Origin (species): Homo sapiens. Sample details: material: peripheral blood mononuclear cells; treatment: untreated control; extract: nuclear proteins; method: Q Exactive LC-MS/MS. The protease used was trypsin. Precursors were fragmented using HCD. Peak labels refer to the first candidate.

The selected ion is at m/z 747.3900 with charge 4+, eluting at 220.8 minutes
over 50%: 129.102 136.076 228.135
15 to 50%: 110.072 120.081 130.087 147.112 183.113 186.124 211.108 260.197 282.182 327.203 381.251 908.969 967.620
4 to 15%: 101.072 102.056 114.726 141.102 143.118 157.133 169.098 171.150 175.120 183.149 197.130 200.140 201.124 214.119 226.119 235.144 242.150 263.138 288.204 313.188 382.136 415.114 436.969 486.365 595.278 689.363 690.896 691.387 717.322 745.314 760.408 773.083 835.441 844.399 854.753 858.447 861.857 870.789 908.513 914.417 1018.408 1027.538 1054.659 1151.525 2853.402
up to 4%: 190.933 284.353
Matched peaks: immonium E 102.056, immonium H 110.072, immonium F 120.081, y1-18 129.102, y1-17 130.087, immonium Y 136.076, y1 147.112, internal NV-28 186.124, a2 200.140, b2-17 211.108, internal NV 214.119, b2 228.135, internal VY-28 235.144, y2 260.197, internal VY 263.138, internal NVV 313.188, b3 327.203, internal EDH 382.136, y4 486.365, y11^2 690.896, y14^2 835.441, y15^2 908.969, y8 967.620, y9 1054.659
Proposed peptides:
#1 LNVVYTEDHVFSSDYYSPLRDLLLK [strong]
Modifications: none | Error: +6.2 ppm | Bond coverage: 10 of 24 | Protein match: Ras GTPase-activating protein 3 (RASA3, Q14644) | Location: 285-309 | Taxon: Homo sapiens